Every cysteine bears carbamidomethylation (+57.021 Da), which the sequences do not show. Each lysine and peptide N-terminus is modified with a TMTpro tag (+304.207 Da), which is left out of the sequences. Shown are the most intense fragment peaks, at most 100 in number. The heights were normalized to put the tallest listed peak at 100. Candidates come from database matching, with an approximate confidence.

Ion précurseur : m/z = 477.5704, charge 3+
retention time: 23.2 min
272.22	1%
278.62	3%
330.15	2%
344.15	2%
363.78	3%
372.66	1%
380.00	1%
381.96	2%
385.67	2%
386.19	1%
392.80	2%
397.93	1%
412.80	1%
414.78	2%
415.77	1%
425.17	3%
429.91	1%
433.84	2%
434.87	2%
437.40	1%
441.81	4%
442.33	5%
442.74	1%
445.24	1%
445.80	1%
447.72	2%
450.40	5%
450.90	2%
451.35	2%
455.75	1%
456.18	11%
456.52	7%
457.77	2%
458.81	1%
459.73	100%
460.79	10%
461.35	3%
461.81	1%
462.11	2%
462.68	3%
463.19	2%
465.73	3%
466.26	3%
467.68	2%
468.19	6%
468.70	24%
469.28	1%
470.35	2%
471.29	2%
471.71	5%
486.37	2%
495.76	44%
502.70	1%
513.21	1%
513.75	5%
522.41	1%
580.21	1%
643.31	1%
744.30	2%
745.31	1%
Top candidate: HNMTM[+15.9949]SHPR (highly likely, 90%)
Modifications: oxidation on M5
Theoretical neutral mass: 1429.6879 Da
Intensity explained: 10%
Cleavages seen: 3 of 8
Source protein: Pup--protein ligase (pafA, A0ABY3WNA6)
Residues the ladder does not order: H1-N2, T4-M5, S6-R9
Fragment assignments: 278.62 (b2²⁺), 344.15 (b3²⁺), 468.70 (b5²⁺), 744.30 (y6)

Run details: The material is from Streptomyces formicae. Digestion of the proteins employed trypsin. For these measurements the instrument was Orbitrap Eclipse and fragmentation was done by CID. Expect fragment mass errors of up to 0.5 m/z.